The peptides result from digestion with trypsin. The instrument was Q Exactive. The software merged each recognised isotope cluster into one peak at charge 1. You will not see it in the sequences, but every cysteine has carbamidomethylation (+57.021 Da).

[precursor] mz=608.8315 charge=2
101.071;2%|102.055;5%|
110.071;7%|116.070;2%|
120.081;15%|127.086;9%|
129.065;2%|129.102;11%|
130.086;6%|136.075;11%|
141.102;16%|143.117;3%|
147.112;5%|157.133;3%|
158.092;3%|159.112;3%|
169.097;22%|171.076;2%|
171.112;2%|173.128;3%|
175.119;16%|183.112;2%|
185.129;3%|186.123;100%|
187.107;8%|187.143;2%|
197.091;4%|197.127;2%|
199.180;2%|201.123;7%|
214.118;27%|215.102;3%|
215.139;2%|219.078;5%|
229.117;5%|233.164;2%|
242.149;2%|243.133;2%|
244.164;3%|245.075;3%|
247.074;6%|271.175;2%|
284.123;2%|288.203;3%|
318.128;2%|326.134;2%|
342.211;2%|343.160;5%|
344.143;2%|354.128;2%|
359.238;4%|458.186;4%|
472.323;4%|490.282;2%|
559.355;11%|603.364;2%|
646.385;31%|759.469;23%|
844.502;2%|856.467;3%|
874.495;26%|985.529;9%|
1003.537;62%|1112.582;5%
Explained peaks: y1 +R 175.119; y2 +L 288.203; y3 +A 359.238; y4 +I 472.323; y5 +S 559.355; y6 +S 646.385; y7 +L 759.469; y8 +D 874.495; y9 +E 1003.537; b2 +NV 214.118; b3 +E 343.160; b4 +D 458.186; y1-17 158.092; y2-17 271.175; y3-17 342.211; y9-18 985.529; b2-17 197.091; b3-17 326.134; a2 186.123; int(IA-28) 157.133; int(LS-28) 173.128; int(LS-18) 183.112; int(IA) 185.129; int(LS) 201.123; int(VE) 229.117; int(ED) 245.075; int(VED) 344.143; E immonium 102.055
Peptide: NVEDLSSIALR (prob. 99%)
Modifications: none
Measured neutral mass: 1215.648 Da